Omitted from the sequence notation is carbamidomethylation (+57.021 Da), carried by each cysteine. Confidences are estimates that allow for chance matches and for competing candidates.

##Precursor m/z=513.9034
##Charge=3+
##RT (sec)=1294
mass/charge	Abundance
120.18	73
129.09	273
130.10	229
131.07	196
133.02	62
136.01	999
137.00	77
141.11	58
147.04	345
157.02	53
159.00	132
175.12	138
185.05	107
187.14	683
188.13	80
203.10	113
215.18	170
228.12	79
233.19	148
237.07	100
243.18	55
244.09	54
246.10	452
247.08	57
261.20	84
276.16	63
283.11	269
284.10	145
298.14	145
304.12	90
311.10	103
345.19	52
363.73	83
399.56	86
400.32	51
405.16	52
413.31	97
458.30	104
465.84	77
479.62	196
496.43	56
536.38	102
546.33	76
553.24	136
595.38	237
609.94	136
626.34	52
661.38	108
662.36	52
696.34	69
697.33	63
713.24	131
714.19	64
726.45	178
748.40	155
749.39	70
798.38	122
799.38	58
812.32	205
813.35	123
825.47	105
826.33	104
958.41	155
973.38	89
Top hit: GTYFICHDQGN(deam)VK - probable, 90%; else GTYFICHDQ(deam)GNVK - unlikely, 5%
Positional isomers that this scan does not fully resolve.
Mods: deamidation on N11 | Mass error: +3.9 ppm | Explained intensity: 38% | Bond coverage: 9 of 12 | Order taken from the database: G1-T2, Q9-N11
Peak identities (top candidate): 129.09 y(1)-H2O, 136.01 Imm-Y, 147.04 y(1), 159.00 b(2), 228.12 y(2)-H2O, 246.10 y(2), 304.12 b(3)-H2O, 399.56 y(7)++, 479.62 y(8)++, 536.38 y(9)++, 546.33 y(5), 609.94 y(10)++, 661.38 y(6), 662.36 y(6) iso1, 798.38 y(7), 799.38 y(7) iso1, 958.41 y(8)

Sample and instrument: Taxonomy: Sus scrofa domesticus. Recorded for this sample: strain: Yorkshire; material: seminal plasma extracellular vesicles; extract: ultracentrifugation-isolated vesicles, urea lysis, FASP trypsin digest. The proteins underwent trypsin digestion. Instrument: Orbitrap Fusion, HCD. Fragment masses are of low resolution, good to about 0.5 m/z.